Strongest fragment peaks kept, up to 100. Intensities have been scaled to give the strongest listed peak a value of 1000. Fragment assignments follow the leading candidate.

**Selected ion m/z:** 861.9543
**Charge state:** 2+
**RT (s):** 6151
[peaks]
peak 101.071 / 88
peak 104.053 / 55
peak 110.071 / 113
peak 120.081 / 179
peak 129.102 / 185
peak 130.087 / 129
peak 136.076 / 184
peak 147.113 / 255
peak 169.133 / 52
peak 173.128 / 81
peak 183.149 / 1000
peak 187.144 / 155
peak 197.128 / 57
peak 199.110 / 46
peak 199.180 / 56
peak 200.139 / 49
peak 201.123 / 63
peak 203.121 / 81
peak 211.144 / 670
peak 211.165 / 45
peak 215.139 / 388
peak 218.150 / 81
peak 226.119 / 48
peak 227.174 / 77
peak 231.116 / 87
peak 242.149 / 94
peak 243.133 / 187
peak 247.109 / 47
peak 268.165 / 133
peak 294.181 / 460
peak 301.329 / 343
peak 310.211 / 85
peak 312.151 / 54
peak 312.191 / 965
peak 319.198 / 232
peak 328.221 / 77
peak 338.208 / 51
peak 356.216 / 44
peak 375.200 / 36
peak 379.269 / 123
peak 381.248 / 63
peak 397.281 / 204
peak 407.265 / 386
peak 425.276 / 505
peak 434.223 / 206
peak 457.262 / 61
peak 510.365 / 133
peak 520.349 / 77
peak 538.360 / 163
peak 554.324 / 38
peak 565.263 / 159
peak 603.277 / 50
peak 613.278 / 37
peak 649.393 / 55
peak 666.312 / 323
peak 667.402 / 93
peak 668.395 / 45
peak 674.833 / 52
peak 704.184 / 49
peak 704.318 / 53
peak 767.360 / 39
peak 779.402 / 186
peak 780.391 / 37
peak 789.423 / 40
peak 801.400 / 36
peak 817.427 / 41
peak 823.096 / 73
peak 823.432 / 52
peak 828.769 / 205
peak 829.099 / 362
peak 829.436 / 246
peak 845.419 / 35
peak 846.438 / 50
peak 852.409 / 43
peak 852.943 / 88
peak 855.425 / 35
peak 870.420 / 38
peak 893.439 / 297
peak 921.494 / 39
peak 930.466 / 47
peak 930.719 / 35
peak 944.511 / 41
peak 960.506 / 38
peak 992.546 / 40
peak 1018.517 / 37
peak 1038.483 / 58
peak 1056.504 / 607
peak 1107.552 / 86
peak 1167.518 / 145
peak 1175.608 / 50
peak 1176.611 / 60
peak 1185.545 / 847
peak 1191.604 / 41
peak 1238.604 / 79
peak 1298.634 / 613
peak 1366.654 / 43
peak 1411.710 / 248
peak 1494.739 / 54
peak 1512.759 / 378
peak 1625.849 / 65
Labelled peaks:
m/z 147.113: y1 +K
m/z 218.150: y2 +A
m/z 319.198: y3 +T
m/z 434.223: y4 +D
m/z 565.263: y5 +M
m/z 666.312: y6 +T
m/z 779.402: y7 +L
m/z 893.439: y8 +N
m/z 1056.504: y9 +Y
m/z 1185.545: y10 +E
m/z 1298.634: y11 +L
m/z 1411.710: y12 +L
m/z 1512.759: y13 +T
m/z 1625.849: y14 +L
m/z 211.144: b2 +PL
m/z 312.191: b3 +T
m/z 425.276: b4 +L
m/z 538.360: b5 +L
m/z 667.402: b6 +E
m/z 944.511: b8 +YN
m/z 129.102: y1-H2O
m/z 130.087: y1-NH3
m/z 200.139: y2-H2O
m/z 201.123: y2-NH3
m/z 1038.483: y9-H2O
m/z 1494.739: y13-H2O
m/z 294.181: b3-H2O
m/z 407.265: b4-H2O
m/z 520.349: b5-H2O
m/z 649.393: b6-H2O
m/z 183.149: a2
m/z 397.281: a4
m/z 510.365: a5
m/z 852.943: parent-H2O^2
m/z 187.144: int(LT-CO)
m/z 197.128: int(LT-H2O)
m/z 199.180: int(LL-CO)
m/z 215.139: int(LT)
m/z 227.174: int(LL)
m/z 243.133: int(LE)
m/z 310.211: int(LTL-H2O)
m/z 328.221: int(LTL)
m/z 338.208: int(LLE-H2O)
m/z 356.216: int(LLE)
m/z 457.262: int(TLLE)
m/z 104.053: M immonium
m/z 136.076: Y immonium
Potential peptides:
  PLTLLEYNLTMDTAK (99%)
Monoisotopic mass: 1721.8910 Da | Error: +1.8 ppm | Cleavages seen: 14 of 14 | From protein: WD repeat-containing protein 7 (Wdr7, Q920I9) | Location: 787-801 | Protein's organism: Mus musculus | Measured neutral mass: 1721.894 Da

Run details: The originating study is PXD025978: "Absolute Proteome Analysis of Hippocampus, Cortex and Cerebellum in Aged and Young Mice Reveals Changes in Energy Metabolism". Species: Mus musculus. The sample: strain: C57BL/10J; extract: SDS lysate, MED FASP LysC and trypsin digest. Proteins were cut into peptides with trypsin. The mass spectrometer used was Q Exactive HF, with HCD as the fragmentation method.